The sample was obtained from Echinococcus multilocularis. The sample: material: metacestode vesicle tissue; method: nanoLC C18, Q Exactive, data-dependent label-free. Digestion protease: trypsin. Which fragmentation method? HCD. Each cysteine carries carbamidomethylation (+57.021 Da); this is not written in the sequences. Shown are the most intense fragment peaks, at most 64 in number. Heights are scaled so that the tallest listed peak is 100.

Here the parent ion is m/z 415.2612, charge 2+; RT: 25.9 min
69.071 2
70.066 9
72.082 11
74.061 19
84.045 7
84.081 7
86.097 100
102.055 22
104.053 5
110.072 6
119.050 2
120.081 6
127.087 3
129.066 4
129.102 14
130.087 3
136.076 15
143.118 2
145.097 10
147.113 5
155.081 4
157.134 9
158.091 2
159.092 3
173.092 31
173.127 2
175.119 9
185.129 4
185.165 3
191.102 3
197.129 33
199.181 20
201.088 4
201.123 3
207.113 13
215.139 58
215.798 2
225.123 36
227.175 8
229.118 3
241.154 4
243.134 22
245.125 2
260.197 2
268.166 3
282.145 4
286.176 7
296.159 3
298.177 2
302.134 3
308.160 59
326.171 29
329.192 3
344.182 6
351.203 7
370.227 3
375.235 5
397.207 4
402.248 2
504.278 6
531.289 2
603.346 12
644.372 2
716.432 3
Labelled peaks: y1 (175.119) | y3 (375.235) | y4 (504.278) | y5 (603.346) | y6 (716.432) | b2 (227.175) | y1-17 (158.091) | y2-17 (245.125) | a2 (199.181) | imm(V) (72.082) | imm(E-18) (84.045) | imm(L/I) (86.097) | imm(E) (102.055)
Matches:
1. ILVELSR - 0.98
Modified residues: none; Explained intensity: 30%; Bonds covered: 5 of 6; Protein's organism: Echinococcus multilocularis; Neutral mass: 828.508 Da; Order not shown by the fragments: L5-S6